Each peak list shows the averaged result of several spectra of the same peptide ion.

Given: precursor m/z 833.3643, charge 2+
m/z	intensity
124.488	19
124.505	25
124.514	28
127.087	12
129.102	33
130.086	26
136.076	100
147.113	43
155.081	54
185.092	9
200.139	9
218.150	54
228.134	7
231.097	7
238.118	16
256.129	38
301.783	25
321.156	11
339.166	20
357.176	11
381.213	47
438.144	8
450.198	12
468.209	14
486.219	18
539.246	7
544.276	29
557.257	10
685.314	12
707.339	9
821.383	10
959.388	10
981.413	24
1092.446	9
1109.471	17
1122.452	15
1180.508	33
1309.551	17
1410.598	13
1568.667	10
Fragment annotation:
m/z 127.087: a2
m/z 129.102: y1-H2O
m/z 130.086: y1-NH3
m/z 136.076: imm. Y
m/z 147.113: y1
m/z 155.081: b2
m/z 200.139: y2-H2O
m/z 218.150: y2
m/z 228.134: a3
m/z 231.097: internal TE
m/z 238.118: b3-H2O
m/z 256.129: b3
m/z 339.166: b4-H2O
m/z 357.176: b4
m/z 381.213: y3
m/z 438.144: internal C(cam)NY
m/z 468.209: b5-H2O
m/z 486.219: b5
m/z 539.246: b6-H2O
m/z 544.276: y4
m/z 557.257: b6
m/z 685.314: b7
m/z 707.339: y5
m/z 821.383: y6
m/z 959.388: b9
m/z 981.413: y7
m/z 1092.446: y8-NH3
m/z 1109.471: y8
m/z 1122.452: b10
m/z 1180.508: y9
m/z 1309.551: y10
m/z 1410.598: y11
m/z 1568.667: y13
Peptide candidates:
1) PGTTEAQC(cam)NYYYAK [very high, 99%]
Modified residues: carbamidomethylation on C8 | Share of listed intensity explained: 85% | From protein: Soluble lytic murein transglycosylase (slt, P0AGC3) | Location: 126-139

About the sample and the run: Sample from Escherichia coli. Precursor fragmentation: HCD.